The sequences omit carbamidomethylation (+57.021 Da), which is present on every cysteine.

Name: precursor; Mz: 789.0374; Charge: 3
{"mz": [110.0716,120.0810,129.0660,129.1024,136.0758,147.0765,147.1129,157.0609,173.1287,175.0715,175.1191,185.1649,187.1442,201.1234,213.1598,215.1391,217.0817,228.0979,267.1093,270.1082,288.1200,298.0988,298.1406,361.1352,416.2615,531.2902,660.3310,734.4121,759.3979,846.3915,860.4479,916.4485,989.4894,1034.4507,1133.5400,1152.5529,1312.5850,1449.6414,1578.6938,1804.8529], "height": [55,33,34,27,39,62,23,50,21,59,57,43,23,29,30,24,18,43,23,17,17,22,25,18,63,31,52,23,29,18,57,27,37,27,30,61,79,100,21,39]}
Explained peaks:
y1: 175.12
y3: 416.26
y4: 531.29
y5: 660.33
y6: 759.40
y7: 860.45
y8: 989.49
y9: 1152.55
y10: 1312.59
y11: 1449.64
y12: 1578.69
y13(2+): 846.39
y14: 1804.85
b2: 175.07
b4: 361.14
b2-H2O: 157.06
b3-H2O: 228.10
a2: 147.08
int TV-CO: 173.13
int VI-CO: 185.16
int TV: 201.12
int VI: 213.16
int DT: 217.08
int EH: 267.11
int ADT-H2O: 270.11
int ADT: 288.12
int HC: 298.10
imm H: 110.07
imm Y: 136.08
Peptide: SSADTVILEHCYETVEDIQR (0.99)
Calculated mass: 2364.0904 Da
Error: +0.0 ppm
Explained intensity: 80%
Bonds covered: 15 of 19

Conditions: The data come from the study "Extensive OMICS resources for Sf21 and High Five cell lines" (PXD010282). Organisms in this study: Spodoptera frugiperda and Trichoplusia ni. Sample details: strain: Sf21; material: cells; extract: tryptic peptides, high pH reversed-phase prefractionated; method: MaxQuant Andromeda peak list, HCD FTMS. Digestion: trypsin. Fragments with a clear isotope pattern were recalculated as singly charged ions.